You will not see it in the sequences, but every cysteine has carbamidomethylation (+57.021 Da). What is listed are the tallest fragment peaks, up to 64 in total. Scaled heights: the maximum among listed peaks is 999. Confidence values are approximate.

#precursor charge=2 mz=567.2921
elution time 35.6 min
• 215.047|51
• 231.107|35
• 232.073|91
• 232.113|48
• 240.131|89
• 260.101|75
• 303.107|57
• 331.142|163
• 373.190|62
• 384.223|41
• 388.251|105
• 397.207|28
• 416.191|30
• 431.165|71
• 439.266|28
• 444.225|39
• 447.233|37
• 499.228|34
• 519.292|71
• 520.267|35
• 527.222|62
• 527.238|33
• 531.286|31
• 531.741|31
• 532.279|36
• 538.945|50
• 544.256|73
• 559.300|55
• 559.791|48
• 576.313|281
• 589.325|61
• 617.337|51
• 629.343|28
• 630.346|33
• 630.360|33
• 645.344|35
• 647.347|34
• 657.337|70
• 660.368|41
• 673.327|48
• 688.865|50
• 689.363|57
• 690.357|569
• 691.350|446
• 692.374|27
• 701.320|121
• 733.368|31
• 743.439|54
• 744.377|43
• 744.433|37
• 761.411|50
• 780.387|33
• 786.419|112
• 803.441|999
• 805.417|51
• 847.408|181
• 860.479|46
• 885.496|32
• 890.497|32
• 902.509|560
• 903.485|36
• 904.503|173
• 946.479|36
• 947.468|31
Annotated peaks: 388.251 [y3+], 519.292 [y4+], 576.313 [y5+], 690.357 [y6+], 803.441 [y7+], 902.509 [y8+], 232.073 [b2+], 331.142 [b3+], 444.225 [b4+], 673.327 [y6-NH3+], 786.419 [y7-NH3+], 373.190 [int. CVI], 384.223 [int. VING], 416.191 [int. INGM], 431.165 [int. NGMQ]
Top hit: ACVINGMQLK [99%]
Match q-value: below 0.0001; From protein: Potassium-transporting ATPase alpha chain 1 (ATP4A, P20648); Position in protein: 673-682; Measured neutral mass: 1132.570 Da

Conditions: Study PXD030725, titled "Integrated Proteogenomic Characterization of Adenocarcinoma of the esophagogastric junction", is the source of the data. The sample was obtained from Homo sapiens. Conditions of this sample: material: esophagogastric junction tissue. Protein cleavage by trypsin. For these measurements the instrument was autoflex.